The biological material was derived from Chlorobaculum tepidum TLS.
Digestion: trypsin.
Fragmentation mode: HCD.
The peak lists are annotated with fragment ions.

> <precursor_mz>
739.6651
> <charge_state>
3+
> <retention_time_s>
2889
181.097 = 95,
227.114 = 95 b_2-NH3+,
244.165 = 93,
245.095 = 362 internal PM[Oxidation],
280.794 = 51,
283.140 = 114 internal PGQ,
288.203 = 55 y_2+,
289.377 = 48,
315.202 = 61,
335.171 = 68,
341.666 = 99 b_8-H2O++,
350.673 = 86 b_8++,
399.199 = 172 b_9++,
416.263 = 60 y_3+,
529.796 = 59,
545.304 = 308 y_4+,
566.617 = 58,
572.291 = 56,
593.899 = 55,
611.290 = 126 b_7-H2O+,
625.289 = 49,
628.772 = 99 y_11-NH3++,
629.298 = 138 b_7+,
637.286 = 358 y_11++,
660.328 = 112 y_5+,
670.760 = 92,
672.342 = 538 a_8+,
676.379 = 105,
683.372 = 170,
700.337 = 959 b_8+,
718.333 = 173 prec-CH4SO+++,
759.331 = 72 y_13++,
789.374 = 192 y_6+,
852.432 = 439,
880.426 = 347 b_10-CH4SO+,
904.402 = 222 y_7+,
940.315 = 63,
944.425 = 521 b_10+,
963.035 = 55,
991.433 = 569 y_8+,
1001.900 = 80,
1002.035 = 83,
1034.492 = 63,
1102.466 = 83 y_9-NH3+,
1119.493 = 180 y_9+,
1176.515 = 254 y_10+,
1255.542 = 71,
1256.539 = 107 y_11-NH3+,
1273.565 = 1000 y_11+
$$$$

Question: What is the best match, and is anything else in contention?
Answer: SRPSGGSAPM[Oxidation]PGQSDEDEQIR
Confidence: firm

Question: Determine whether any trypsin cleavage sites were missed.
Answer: Count: 0.